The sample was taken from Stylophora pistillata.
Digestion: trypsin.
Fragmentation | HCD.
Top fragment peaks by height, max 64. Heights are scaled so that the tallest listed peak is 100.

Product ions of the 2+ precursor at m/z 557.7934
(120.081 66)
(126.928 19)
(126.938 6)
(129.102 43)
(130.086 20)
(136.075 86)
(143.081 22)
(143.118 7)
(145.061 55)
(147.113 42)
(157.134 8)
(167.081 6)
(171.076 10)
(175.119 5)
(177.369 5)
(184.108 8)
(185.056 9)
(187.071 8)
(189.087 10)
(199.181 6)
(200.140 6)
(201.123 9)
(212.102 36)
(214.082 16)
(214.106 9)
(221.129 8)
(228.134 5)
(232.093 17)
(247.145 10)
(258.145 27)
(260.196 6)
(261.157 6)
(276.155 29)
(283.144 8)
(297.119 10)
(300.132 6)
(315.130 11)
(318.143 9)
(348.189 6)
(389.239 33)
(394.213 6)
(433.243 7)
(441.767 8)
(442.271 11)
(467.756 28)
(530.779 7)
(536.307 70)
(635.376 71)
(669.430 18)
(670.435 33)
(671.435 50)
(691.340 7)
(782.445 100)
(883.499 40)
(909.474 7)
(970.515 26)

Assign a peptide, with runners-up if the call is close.
  SGSTFVFLEK (confidence 99%)

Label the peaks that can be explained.
y6 782.445, y5 635.376, y4 536.307, imm. F 120.081, b2 145.061, y1-H2O 129.102, y1 147.113, y7 883.499, y3 389.239, y2 276.155, y2-H2O 258.145, y8 970.515, y1-NH3 130.086, b3 232.093, b3-H2O 214.082, b4-H2O 315.130, ST-H2O internal 171.076, FV internal 247.145, ST internal 189.087, y7-H2O++ 433.243, FVF internal 394.213, TFV internal 348.189, FL internal 261.157

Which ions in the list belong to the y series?
y1, y2, y3, y4, y5, y6, y7 and y8.

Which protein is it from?
Retinol dehydrogenase 13 (RDH13, A0A2B4RH61), residues 83 to 92.